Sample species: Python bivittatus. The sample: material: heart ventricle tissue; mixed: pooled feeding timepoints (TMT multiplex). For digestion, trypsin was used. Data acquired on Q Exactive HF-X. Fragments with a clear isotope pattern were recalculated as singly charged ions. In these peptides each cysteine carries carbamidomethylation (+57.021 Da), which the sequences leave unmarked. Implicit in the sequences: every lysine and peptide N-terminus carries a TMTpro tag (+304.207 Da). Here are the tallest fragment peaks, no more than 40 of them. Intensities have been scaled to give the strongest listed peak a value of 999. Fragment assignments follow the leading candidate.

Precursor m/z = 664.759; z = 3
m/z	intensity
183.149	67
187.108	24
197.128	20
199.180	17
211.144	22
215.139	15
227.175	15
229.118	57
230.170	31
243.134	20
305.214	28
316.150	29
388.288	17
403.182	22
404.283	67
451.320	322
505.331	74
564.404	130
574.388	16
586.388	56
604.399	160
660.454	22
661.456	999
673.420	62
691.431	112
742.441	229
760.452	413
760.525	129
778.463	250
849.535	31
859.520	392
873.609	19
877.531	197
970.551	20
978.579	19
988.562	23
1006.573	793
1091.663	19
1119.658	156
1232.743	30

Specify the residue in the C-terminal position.
Lysine, K.

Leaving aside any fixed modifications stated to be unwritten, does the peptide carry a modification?
No modification to report.

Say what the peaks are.
451.320 (y1), 564.404 (y2), 661.456 (y3), 760.525 (y4), 873.609 (y5), 404.283 (b1), 505.331 (b2), 604.399 (b3), 691.431 (b4), 778.463 (b5), 877.531 (b6), 1006.573 (b7), 1119.658 (b8), 1232.743 (b9), 586.388 (b3-H2O), 673.420 (b4-H2O), 760.452 (b5-H2O), 859.520 (b6-H2O), 988.562 (b7-H2O), 849.535 (a6), 978.579 (a7), 1091.663 (a8), 183.149 (int PL-CO), 187.108 (int VS), 197.128 (int VP), 199.180 (int II-CO), 211.144 (int PL), 215.139 (int EI-CO), 227.175 (int II), 229.118 (int VE), 243.134 (int EI), 316.150 (int SVE), 403.182 (int SSVE), 305.214 (intact tag)

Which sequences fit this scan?
VTVSSVEIIVPLK
Posterior probability: 0.99

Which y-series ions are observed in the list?
y1, y2, y3, y4 and y5.

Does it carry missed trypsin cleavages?
Missed cleavages: none.

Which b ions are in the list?
b1, b2, b3, b4, b5, b6, b7, b8 and b9.